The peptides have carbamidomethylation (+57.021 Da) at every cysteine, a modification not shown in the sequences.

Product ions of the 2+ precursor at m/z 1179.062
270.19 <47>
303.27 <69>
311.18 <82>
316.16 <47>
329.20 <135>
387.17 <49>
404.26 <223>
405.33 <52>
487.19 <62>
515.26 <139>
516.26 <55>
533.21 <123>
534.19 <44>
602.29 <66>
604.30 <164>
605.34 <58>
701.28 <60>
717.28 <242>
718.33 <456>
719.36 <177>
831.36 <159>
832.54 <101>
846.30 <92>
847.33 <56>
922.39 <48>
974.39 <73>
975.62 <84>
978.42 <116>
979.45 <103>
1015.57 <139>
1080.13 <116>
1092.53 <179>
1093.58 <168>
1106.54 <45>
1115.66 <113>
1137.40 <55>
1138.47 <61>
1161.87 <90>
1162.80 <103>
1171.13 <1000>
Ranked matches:
#1 KAEWSDEQYQNFINAETKR (prob. 99%)
Mods: none
Explained intensity: 59%
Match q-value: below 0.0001
Protein match: 5-methyltetrahydropteroyltriglutamate--homocysteine methyltransferase (metE, P80877)
Protein's organism: Bacillus subtilis
Measured neutral mass: 2356.109 Da
Order not fixed by the main ion series: K1-E3, K18-R19
Assigned peaks:
270.19 <47> [?]
303.27 <69> [y2+]
311.18 <82> [b3-H2O+]
316.16 <47> [?]
329.20 <135> [b3+]
387.17 <49> [y3-NH3+]
404.26 <223> [y3+]
405.33 <52> [y3+ isotope]
487.19 <62> [a4+]
515.26 <139> [b4+]
516.26 <55> [?]
533.21 <123> [y4+]
534.19 <44> [y4+ isotope]
602.29 <66> [b5+]
604.30 <164> [y5+]
605.34 <58> [y5+ isotope]
701.28 <60> [y6-NH3+]
717.28 <242> [b6+]
718.33 <456> [y6+]
719.36 <177> [y6+ isotope]
831.36 <159> [y7+]
832.54 <101> [y7+ isotope]
846.30 <92> [b7+]
847.33 <56> [b7+ isotope]
922.39 <48> [y15++]
974.39 <73> [b8+]
975.62 <84> [?]
978.42 <116> [y8+]
979.45 <103> [?]
1015.57 <139> [?]
1080.13 <116> [?]
1092.53 <179> [y9+]
1093.58 <168> [?]
1106.54 <45> [?]
1115.66 <113> [?]
1137.40 <55> [b9+]
1138.47 <61> [?]
1161.87 <90> [?]
1162.80 <103> [?]
1171.13 <1000> [?]

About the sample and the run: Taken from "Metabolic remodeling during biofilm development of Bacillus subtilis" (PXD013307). The sample originates from Bacillus subtilis subsp. subtilis NCIB 3610 = ATCC 6051 = DSM 10. Sample details: strain: NCIB 3610; material: pellicle biofilm cells; time: 32 h. Digestion: trypsin. Fragmentation = HCD. The fragment scans are low resolution (about ±0.5 m/z).